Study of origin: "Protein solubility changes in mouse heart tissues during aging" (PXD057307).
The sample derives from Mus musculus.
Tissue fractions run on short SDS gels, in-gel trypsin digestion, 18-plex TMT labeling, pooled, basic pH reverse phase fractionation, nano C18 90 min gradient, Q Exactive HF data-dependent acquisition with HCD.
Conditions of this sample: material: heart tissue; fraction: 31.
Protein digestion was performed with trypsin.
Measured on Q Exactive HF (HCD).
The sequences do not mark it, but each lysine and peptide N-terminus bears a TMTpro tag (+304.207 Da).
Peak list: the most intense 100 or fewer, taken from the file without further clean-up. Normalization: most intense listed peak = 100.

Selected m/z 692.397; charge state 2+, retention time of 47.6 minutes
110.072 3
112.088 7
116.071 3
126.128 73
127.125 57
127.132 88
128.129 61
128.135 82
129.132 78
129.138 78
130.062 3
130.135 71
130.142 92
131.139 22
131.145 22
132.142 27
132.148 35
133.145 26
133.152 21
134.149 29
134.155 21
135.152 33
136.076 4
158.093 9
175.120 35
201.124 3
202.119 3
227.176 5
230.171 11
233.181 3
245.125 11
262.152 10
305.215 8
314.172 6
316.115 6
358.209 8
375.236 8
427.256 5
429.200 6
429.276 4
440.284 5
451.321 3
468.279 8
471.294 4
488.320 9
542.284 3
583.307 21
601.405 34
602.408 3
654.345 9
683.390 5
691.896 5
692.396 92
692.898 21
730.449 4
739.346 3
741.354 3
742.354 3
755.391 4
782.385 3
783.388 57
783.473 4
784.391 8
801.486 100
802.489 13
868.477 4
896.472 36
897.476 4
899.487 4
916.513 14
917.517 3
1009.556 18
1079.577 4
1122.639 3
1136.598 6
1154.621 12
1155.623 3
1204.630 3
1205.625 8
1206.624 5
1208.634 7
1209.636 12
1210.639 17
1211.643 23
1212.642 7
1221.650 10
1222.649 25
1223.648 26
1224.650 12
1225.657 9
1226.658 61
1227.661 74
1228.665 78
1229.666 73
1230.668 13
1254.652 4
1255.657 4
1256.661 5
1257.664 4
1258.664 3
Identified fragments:
  175.120 y1 +R
  262.152 y2 +S
  375.236 y3 +L
  488.320 y4 +L
  601.405 y5 +I
  730.449 y6 +E
  801.486 y7 +A
  916.513 y8 +D
  468.279 b1 +Y
  583.307 b2 +D
  654.345 b3 +A
  783.388 b4 +E
  896.472 b5 +I
  1009.556 b6 +L
  1122.639 b7 +L
  158.093 y1-NH3
  245.125 y2-NH3
  358.209 y3-NH3
  471.294 y4-NH3
  783.473 y7-H2O
  899.487 y8-NH3
  440.284 a1
  755.391 a4
  868.477 a5
  683.390 precursor-H2O 2+
  692.396 precursor 2+
  201.124 internal-LS
  227.176 internal-IL
  314.172 internal-AEI
  316.115 internal-DAE
  427.256 internal-AEIL
  429.200 internal-DAEI
  112.088 imm. R-NH3
  136.076 imm. Y
  305.215 tag ion
  126.128 reporter ion
  127.125 reporter ion
  127.132 reporter ion
  128.129 reporter ion
  128.135 reporter ion
  129.132 reporter ion
  129.138 reporter ion
  130.135 reporter ion
  130.142 reporter ion
  131.139 reporter ion
  131.145 reporter ion
  132.142 reporter ion
  132.148 reporter ion
  133.145 reporter ion
  133.152 reporter ion
  134.149 reporter ion
  134.155 reporter ion
  135.152 reporter ion
  602.408 y5 isotope
  692.898 precursor 2+ isotope
  784.391 b4 isotope
  802.489 y7 isotope
  897.476 b5 isotope
  917.517 y8 isotope
Top hit: YDAEILLSR (99%)
Elemental formula: C56[13C]7H103N13[15N]2O19 | Calculated monoisotopic mass: 1382.7730 Da | Bond coverage: 8 of 8 | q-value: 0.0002 | Organism: Mus musculus | Observed mass: 1382.779 Da